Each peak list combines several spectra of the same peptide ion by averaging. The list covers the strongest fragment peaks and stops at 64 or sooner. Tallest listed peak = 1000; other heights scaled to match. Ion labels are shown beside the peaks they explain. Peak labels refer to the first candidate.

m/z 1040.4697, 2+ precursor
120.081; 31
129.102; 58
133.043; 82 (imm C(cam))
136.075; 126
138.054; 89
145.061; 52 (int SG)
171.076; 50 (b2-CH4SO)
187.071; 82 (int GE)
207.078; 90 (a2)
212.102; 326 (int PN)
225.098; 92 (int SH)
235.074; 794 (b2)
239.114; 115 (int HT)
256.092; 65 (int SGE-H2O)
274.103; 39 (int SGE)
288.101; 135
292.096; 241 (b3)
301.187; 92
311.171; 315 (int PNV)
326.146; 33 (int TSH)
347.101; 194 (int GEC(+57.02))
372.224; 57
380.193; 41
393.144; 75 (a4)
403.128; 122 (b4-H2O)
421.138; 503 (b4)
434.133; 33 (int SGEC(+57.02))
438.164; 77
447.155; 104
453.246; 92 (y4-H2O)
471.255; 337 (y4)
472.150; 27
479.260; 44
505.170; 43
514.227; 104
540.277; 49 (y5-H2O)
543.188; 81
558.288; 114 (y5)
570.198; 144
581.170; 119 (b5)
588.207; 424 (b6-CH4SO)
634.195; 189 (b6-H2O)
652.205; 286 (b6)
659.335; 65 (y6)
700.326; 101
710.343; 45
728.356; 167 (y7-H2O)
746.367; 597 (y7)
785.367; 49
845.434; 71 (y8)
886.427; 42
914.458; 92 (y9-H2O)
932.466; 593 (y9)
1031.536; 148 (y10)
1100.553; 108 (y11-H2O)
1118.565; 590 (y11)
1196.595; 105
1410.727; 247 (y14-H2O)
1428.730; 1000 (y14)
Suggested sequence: M(+15.99)SGEC(+57.02)APNVSVSVSTSHTTI (high, 99%)
PTMs: oxidation on M1 and carbamidomethylation on C5 | Calculated mass: 2078.9249 Da | Cleavages seen: 13 of 19 | Protein match: Keratin, type II cytoskeletal 1 (KRT1, P04264) | Position in protein: 493-512 | Protein's organism: Homo sapiens

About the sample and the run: Sample: Homo sapiens. The peptide ions were fragmented by HCD.